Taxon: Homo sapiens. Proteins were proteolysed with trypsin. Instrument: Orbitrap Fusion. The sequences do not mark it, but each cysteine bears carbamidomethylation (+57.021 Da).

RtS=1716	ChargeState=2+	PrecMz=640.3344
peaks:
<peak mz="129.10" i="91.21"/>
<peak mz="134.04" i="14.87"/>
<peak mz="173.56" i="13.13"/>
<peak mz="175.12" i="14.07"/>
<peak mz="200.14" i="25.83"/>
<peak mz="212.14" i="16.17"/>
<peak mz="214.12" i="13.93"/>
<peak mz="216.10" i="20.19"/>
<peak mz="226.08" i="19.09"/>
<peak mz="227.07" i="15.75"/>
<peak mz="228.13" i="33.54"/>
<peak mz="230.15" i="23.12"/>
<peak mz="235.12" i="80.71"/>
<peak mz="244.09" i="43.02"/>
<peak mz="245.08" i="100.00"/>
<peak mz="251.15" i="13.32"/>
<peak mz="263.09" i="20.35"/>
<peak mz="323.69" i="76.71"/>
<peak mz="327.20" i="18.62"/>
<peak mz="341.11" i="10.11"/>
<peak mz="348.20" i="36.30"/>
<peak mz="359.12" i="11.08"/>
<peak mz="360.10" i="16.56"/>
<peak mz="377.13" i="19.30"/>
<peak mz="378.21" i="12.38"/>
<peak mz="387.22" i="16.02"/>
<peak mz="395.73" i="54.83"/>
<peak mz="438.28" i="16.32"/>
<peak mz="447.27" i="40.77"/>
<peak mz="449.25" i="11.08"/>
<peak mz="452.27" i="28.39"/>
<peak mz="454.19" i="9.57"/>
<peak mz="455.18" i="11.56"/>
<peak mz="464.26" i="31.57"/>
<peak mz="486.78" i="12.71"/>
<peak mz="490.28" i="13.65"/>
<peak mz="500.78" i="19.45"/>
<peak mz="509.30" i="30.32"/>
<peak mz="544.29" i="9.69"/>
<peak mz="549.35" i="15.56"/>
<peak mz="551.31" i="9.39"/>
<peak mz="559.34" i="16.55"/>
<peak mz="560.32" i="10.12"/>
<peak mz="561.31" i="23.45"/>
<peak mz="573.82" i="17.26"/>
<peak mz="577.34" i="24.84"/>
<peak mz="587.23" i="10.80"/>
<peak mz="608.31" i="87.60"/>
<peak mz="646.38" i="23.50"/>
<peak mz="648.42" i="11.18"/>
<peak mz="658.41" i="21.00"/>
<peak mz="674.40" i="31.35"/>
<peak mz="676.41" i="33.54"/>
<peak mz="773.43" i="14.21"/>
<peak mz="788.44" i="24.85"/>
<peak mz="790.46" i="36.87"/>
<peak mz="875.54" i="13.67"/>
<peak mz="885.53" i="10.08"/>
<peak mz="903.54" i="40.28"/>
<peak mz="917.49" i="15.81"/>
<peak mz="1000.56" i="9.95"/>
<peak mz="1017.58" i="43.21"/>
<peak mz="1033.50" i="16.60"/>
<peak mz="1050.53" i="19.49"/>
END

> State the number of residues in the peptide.
Length: 11 residues.

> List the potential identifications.
KTPHLVNLNED
Posterior probability: 0.99

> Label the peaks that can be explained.
245.08 -> y2-H2O, 235.12 -> internal PH, 395.73 -> b7²⁺, 1017.58 -> b9, 244.09 -> internal NE, 447.27 -> internal PHLV, 903.54 -> b8, 790.46 -> b7, 348.20 -> internal PHL, 228.13 -> internal NL, 676.41 -> b6, 464.26 -> b4, 674.40 -> internal PHLVNL, 509.30 -> b9²⁺, 452.27 -> b8²⁺, 200.14 -> internal NL-CO, 577.34 -> b5, 561.31 -> internal PHLVN, 230.15 -> b2, 658.41 -> b6-H2O, 263.09 -> y2, 216.10 -> internal NE-CO, 1050.53 -> y9, 500.78 -> b9-NH3²⁺, 377.13 -> y3, 226.08 -> internal NE-H2O, 327.20 -> b3, 573.82 -> b10²⁺, 1033.50 -> y9-NH3, 360.10 -> y3-NH3, 559.34 -> b5-H2O, 212.14 -> b2-H2O, 387.22 -> b7-NH3²⁺, 549.35 -> a5, 134.04 -> y1, 773.43 -> b7-NH3, 214.12 -> internal VN, 875.54 -> a8, 251.15 -> internal HL, 648.42 -> a6, 359.12 -> y3-H2O, 449.25 -> internal TPHL, 587.23 -> y5-NH3, 560.32 -> b5-NH3, 885.53 -> b8-H2O, 1000.56 -> b9-NH3

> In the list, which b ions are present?
b2, b3, b4, b5, b6, b7, b8, b9 and b10.